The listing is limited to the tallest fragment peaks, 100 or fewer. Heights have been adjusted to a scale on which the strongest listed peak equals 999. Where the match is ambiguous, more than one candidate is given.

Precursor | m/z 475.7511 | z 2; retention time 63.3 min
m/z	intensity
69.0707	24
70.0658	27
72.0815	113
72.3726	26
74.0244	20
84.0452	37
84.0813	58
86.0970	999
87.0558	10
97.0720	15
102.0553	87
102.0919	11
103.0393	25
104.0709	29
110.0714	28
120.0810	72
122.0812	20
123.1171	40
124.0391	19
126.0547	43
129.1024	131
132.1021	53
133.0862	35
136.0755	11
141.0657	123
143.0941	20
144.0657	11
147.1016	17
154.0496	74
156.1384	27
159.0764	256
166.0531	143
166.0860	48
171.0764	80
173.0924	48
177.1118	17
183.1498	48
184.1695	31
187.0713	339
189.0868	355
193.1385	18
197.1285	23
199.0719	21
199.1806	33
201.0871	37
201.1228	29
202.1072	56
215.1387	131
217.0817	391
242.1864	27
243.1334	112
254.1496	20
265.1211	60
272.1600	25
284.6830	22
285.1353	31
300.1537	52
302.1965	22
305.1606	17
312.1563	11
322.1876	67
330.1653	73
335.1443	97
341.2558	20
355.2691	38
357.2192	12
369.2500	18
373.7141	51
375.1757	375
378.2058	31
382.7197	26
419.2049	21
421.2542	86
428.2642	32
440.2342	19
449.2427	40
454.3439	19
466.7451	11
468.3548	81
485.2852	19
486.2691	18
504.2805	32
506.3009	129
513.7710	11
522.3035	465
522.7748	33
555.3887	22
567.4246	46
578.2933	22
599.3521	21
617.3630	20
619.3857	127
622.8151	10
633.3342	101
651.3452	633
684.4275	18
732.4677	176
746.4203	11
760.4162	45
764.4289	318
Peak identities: 166.0860 (y1 +F) | 322.1876 (y2 +R) | 421.2542 (y3 +V) | 522.3035 (y4 +T) | 651.3452 (y5 +E) | 764.4289 (y6 +I) | 382.7197 (y6^2+) | 187.0713 (b2 +GE) | 300.1537 (b3 +I) | 305.1606 (y2-NH3) | 633.3342 (y5-H2O) | 746.4203 (y6-H2O) | 373.7141 (y6-H2O^2+) | 159.0764 (a2) | 272.1600 (a3) | 466.7451 (p-H2O^2+) | 201.1228 (int TV) | 215.1387 (int EI-CO) | 243.1334 (int EI) | 312.1563 (int ETV-H2O) | 330.1653 (int ETV) | 486.2691 (int ETVR) | 72.0815 (Imm-V) | 84.0452 (Imm-E-H2O) | 86.0970 (Imm-L/I) | 102.0553 (Imm-E) | 120.0810 (Imm-F)
Candidates:
* GEIETVRF	99%
Formula: C42H67N11O14; Theoretical neutral mass: 949.4869 Da; Precursor error: +0.8 ppm; Bond coverage: 6 of 7; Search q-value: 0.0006; Protein: DNA-binding protein RFXANK (RFXANK, O14593); Location: 135-142; Taxon: Homo sapiens; Precursor neutral mass: 949.488 Da; Order taken from the database: G1-E2

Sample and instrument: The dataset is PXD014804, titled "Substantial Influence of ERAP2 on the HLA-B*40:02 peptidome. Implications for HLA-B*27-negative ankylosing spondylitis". The sample is from Homo sapiens. Sample details: strain: HMy2.C1R transfected with HLA-B*40:02; material: B lymphoblastoid cells; extract: HLA class I-bound peptides (W6/32 immunoaffinity, acid elution). Digestion: none; peptides measured without protease treatment. How were the spectra acquired? On Q Exactive, using HCD.